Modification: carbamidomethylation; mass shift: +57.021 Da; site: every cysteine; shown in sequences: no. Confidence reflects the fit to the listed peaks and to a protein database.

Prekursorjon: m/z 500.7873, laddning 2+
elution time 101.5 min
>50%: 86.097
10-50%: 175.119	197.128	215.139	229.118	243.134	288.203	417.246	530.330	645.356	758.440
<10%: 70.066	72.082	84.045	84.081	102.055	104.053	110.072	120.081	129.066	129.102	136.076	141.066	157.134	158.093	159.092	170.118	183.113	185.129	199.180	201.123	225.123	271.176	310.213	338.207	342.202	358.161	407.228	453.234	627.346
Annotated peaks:
86.097	immonium L/I
215.139	a2
645.356	y5
530.330	y4
288.203	y2
758.440	y6
417.246	y3
243.134	b2
175.119	y1
229.118	int. LD
201.123	int. LD-CO
225.123	b2-H2O
84.045	immonium E-H2O
102.055	a1
271.176	y2-NH3
453.234	b4-H2O
338.207	b3-H2O
158.093	y1-NH3
627.346	y5-H2O
358.161	int. DLE
342.202	int. LLD
First choice: ELLDLELR (99%)
PTMs: none; Chemical formula: C44H77N11O15; Cleavages seen: 6 of 7; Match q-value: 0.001; From protein: Glutamate decarboxylase like 1 (LOC127367357, A0A8C4ETV1); Residues: 72-79; Observed mass: 999.560 Da; Stretches of unproven order: E1-L2

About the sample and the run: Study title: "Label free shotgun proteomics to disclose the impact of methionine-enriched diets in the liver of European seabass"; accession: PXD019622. Sample origin: Dicentrarchus labrax. Proteolysis: trypsin. Instrument for these spectra: Q Exactive.